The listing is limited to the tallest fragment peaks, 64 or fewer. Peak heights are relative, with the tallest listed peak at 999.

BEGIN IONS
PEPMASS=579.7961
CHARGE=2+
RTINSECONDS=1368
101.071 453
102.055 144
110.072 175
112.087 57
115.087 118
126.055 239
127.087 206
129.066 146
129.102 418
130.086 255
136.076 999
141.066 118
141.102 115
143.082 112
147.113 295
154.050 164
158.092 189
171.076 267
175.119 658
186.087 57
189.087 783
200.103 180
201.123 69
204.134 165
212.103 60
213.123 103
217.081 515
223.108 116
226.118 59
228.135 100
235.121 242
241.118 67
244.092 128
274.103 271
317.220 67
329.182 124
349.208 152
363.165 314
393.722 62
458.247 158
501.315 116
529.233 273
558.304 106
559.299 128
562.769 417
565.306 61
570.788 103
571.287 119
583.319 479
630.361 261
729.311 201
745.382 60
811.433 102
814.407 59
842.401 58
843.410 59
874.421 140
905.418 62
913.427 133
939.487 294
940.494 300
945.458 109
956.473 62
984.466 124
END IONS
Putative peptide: (+57.02)-RAEDEAIAAR
Reliability: 0.70
Competing matches: something unlisted (0.30)
Fragment matches: {"102.055": "Imm-E", "112.087": "Imm-R-NH3", "158.092": "y1-NH3", "175.119": "y1", "501.315": "y5", "529.233": "b4", "570.788": "parent-H2O^2", "571.287": "parent-NH3^2", "630.361": "y6", "729.311": "b6", "745.382": "y7", "842.401": "b7", "843.410": "b7+i", "874.421": "y8", "913.427": "b8", "945.458": "y9", "956.473": "a9", "984.466": "b9"}

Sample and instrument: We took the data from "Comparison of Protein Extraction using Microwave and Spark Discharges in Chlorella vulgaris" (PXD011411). The analysed material came from Chlorella vulgaris. Experimental condition: material: whole cells; treatment: spark discharge; extract: pellet; time: directly processed. Protein cleavage by trypsin. The instrument was Q Exactive, and the fragmentation method was HCD.